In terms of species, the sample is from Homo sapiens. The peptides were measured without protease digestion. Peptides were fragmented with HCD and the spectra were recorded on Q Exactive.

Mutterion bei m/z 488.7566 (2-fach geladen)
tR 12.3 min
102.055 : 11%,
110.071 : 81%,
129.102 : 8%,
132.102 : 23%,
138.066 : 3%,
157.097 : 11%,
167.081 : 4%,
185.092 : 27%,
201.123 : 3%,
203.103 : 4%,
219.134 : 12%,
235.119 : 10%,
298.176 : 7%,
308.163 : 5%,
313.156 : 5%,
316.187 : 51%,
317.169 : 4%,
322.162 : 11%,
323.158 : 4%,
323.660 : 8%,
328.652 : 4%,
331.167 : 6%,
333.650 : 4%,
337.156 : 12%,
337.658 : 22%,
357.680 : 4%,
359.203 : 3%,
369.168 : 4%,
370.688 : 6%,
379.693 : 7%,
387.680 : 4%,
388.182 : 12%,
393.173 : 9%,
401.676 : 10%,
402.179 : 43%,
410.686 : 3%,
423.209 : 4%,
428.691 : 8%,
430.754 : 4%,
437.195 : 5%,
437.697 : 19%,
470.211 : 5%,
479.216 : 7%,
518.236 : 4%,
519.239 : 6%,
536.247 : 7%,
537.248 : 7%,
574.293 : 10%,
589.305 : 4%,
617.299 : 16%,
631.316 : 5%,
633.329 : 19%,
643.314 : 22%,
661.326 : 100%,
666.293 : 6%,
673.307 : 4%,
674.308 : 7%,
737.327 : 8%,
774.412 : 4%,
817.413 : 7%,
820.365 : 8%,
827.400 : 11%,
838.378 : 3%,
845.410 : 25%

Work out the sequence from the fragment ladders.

The neutral mass is 975.499 Da for the 2+ precursor at m/z 488.7566.

y series, reading in from the C-terminus, initial value water plus a proton (19.018):
y1 132.102: +113.084 = L/I
y2 219.134: +87.032 = S
y3 316.187: +97.053 = P
y ion 774.412: +458.225 = an unresolved gap
From the last y ion to the intact peptide (MH+): 202.09 = maybe A + M, or C + V, or T + T; order not shown

b ladder as read from the N-terminus, with a proton (1.007) as the base:
b2 203.103: +202.096 = maybe A + M, or C + V, or T + T; order not shown
b3 359.203: +156.100 = R
b5 574.293: +215.090 = maybe N + T, or Q + S; order not shown
b6 661.326: +87.033 = S
b8 845.410: +184.084 = maybe P + S; order not shown
The gap from the last b ion to the whole peptide (MH+, less water) is 113.09, which corresponds to L/I

What the steps support is <202.096>R<215.090>SPSL; they leave the rest open. Any L could be I.

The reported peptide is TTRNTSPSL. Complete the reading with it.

202.096 = TT (calculated 202.095)
215.090 = NT (calculated 215.091)
Whole peptide: calculated 975.499 Da, measured 975.499.

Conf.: firm
Marked peaks: b6 (661.326), y3 (316.187), b2-H2O (185.092), b8 (845.410), y1 (132.102), b6-H2O (643.314), a6 (633.329), y2 (219.134), b8-H2O (827.400), b6-H2O(2+) (322.162), b5 (574.293), y3-H2O (298.176), b7(2+) (379.693), a8 (817.413), b7-H2O(2+) (370.688), b6(2+) (331.167), b8(2+) (423.209), y7 (774.412), b2 (203.103), b3 (359.203), y2-H2O (201.123)